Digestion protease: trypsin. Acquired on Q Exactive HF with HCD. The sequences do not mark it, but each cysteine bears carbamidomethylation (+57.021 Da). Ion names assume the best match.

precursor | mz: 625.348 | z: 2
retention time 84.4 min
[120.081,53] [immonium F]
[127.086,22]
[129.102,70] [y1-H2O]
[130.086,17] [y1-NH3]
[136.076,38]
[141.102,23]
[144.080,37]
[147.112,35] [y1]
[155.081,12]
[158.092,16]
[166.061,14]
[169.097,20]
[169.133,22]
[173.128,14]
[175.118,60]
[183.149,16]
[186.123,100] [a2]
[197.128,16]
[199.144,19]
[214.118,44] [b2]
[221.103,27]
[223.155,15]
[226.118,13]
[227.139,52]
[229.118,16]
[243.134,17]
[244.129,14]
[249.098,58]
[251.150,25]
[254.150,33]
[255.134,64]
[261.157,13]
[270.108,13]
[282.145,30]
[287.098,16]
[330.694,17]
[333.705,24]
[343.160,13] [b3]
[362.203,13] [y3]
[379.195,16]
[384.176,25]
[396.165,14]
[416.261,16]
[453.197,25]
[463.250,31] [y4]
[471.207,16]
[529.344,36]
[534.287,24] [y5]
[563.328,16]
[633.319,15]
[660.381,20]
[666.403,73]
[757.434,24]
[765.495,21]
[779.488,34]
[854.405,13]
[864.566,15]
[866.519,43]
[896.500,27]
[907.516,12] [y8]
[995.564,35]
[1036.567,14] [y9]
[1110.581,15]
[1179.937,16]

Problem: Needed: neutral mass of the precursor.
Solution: With 1.00728 as the proton mass, (m/z − 1.00728) × 2 = 1248.681 Da.

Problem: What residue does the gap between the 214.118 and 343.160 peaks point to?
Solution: The spacing comes out at 129.042. That corresponds to glutamate (E), residue mass 129.043.

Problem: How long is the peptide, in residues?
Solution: It contains 11 residues.

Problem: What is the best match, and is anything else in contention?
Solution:
  NVELFIATSQK (0.90)

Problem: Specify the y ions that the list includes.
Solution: y1, y3, y4, y5, y8 and y9.